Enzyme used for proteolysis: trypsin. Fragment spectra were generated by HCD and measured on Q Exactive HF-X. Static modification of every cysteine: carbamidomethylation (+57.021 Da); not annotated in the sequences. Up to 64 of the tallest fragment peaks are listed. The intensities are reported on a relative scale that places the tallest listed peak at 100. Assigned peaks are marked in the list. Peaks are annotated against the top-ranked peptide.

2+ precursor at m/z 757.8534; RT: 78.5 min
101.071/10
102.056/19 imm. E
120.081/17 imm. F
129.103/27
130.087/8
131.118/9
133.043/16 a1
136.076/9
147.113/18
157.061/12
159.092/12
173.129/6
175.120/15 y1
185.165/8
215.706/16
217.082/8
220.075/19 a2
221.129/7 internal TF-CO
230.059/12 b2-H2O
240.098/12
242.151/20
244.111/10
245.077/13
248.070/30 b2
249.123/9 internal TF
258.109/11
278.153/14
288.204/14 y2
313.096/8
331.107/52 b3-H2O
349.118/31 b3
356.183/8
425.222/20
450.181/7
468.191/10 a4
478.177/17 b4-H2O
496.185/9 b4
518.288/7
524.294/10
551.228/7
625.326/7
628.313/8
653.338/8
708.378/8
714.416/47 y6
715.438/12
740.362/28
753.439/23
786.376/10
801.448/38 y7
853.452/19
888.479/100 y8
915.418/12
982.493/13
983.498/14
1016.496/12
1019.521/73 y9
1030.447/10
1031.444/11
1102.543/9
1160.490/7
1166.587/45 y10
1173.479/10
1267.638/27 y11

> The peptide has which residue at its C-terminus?
Arginine (R)

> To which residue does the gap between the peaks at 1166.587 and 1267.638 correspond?
The interval measures 101.051 and matches threonine (T), residue mass 101.048.

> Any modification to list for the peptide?
The answer is no.

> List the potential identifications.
{"CSTFMSSPVTELR": "very high, 99%"}
Probably mixed in: KQQNESAEDEQELSEVFMK/3 at m/z 757.02, with y1 147.11, y2 278.15, y3 425.22, y4 524.29, y5 653.34, y6 740.36, b7 786.38, y7 853.45, b8 915.42, y8 982.49, b9 1030.45